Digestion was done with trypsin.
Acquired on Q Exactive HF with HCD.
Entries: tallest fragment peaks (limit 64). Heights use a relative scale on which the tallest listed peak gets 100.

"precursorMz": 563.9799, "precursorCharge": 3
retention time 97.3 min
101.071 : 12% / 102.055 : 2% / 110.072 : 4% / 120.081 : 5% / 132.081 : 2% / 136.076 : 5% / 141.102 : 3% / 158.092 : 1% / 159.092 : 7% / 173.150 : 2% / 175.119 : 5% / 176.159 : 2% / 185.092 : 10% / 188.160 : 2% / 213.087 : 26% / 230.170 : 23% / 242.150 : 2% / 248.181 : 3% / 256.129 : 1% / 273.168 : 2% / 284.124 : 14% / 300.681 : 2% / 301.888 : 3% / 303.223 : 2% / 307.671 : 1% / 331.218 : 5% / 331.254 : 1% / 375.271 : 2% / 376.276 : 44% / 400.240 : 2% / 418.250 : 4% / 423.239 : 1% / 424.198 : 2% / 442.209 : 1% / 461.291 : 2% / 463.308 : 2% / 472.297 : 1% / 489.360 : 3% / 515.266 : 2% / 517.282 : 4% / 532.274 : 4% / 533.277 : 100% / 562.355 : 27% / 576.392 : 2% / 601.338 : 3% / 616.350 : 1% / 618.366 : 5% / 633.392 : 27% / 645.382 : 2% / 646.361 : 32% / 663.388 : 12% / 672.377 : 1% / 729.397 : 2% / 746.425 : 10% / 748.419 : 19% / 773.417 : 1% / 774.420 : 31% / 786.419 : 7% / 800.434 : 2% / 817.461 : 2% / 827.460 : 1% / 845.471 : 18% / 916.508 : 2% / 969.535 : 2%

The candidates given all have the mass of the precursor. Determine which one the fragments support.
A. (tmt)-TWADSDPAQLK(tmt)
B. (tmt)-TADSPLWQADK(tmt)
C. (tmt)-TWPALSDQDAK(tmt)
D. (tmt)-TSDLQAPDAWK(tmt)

Chosen: D ((tmt)-TSDLQAPDAWK(tmt)).

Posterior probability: 0.99
Fragment assignments:
  533.277 b3
  376.276 y1
  646.361 b4
  774.420 b5
  562.355 y2
  633.392 y3
  213.087 int. PD
  230.170 tag ion
  748.419 y4
  284.124 int. APD
  101.071 immonium Q
  185.092 int. PD-CO
  746.425 a5
  159.092 immonium W
  331.218 b1
  618.366 a4
  418.250 b2
  515.266 b3-H2O
  303.223 a1
  273.168 y2-NH3^2
  916.508 y6
  242.150 int. LQ
  400.240 b2-H2O
  423.239 y5^2